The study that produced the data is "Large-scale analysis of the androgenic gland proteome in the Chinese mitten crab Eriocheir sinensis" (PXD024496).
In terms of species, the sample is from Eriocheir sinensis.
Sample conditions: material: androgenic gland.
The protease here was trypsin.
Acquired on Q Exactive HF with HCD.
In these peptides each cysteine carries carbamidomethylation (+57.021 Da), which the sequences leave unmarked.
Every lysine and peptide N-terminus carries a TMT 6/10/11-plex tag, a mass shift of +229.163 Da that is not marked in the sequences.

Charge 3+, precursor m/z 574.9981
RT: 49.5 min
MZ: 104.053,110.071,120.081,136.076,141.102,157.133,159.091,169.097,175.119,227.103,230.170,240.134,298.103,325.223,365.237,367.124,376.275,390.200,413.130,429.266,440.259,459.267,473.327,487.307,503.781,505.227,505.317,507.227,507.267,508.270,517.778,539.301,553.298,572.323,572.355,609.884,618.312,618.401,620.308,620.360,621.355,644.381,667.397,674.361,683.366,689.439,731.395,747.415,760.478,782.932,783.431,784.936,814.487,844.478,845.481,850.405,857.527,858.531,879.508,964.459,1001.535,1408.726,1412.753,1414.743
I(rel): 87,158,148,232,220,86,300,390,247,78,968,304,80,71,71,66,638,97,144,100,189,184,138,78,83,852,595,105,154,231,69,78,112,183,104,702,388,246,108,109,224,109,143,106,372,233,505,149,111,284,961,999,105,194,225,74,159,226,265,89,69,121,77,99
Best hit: unknown